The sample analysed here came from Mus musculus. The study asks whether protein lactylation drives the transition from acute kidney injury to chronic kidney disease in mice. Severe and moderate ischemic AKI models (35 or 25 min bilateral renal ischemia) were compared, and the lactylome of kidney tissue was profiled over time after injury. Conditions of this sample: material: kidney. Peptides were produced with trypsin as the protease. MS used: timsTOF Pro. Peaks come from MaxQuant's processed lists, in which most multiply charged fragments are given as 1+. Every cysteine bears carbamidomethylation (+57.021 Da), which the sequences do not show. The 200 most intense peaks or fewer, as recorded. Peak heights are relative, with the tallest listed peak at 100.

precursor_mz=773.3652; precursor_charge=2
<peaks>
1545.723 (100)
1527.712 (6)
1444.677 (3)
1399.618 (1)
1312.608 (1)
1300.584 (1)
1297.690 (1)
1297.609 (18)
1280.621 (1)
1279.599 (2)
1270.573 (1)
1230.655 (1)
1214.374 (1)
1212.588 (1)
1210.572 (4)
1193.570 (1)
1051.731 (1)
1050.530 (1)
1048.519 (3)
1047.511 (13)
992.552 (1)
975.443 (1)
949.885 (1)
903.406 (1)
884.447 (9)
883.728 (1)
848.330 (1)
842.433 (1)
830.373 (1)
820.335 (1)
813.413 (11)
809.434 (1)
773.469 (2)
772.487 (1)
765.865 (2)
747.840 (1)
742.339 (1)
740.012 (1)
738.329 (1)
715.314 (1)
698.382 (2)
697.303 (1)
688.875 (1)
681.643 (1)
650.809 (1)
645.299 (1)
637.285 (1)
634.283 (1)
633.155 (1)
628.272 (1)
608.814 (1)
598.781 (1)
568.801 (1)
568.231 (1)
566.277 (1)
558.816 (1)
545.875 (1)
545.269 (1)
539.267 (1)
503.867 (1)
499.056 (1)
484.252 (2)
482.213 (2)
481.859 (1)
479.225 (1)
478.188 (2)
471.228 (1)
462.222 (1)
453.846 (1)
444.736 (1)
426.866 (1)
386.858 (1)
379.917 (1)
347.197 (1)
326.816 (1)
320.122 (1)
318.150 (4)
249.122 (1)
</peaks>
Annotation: [(347.197, "y3"), (484.252, "y4"), (698.382, "y5"), (813.413, "y6"), (884.447, "y7"), (1047.511, "y8"), (1210.572, "y9"), (1297.609, "y10"), (1444.677, "y11"), (249.122, "b2"), (1399.618, "b11"), (1279.599, "y10-H2O"), (715.314, "b6-H2O"), (1545.723, "precursor"), (1048.519, "y8 isotope")]
Peptide call: TFSYYADK[+86.0368]HEAK
How sure: 90%
Modifications: hydroxyisobutyrylation on K8; Chemical formula: C71H100N16O23; Mass error: +0.7 ppm; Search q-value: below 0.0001; Protein: Pleckstrin homology-like domain family B member 2 (Phldb2, Q8K1N2); Species: Mus musculus; Measured neutral mass: 1544.716 Da; Residues the ladder does not order: E10-A11